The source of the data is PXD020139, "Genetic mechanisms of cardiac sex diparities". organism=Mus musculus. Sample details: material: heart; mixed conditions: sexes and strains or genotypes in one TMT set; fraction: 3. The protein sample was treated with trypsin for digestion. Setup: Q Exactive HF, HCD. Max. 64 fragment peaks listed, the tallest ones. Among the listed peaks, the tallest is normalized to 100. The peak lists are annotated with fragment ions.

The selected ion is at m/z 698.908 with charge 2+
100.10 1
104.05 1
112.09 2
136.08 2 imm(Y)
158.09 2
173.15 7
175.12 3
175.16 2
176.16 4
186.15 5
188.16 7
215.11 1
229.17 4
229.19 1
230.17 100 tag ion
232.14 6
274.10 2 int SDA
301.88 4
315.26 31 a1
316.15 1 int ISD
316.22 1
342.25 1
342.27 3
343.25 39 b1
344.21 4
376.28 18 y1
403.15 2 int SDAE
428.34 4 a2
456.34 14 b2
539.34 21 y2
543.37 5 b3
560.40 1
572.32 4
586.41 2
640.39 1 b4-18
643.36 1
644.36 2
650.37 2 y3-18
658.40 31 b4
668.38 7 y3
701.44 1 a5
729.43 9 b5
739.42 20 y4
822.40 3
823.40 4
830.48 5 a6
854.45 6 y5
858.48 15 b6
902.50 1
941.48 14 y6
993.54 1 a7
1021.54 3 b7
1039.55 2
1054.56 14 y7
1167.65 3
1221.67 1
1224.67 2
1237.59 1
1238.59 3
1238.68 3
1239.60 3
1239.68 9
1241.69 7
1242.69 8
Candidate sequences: {"[TMT6plex]-IISDAEYK[TMT6plex]": 0.99}
Chemical formula: C58[13C]8H107N11[15N]2O19
Calculated mass: 1395.8015 Da
Share of listed intensity explained: 75%
Bond coverage: 7 of 7
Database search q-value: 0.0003
From protein: Nebulette (Nebl, Q0II04)
Residues: 191-198
Species: Mus musculus
Precursor neutral mass: 1395.801 Da
Order taken from the database: none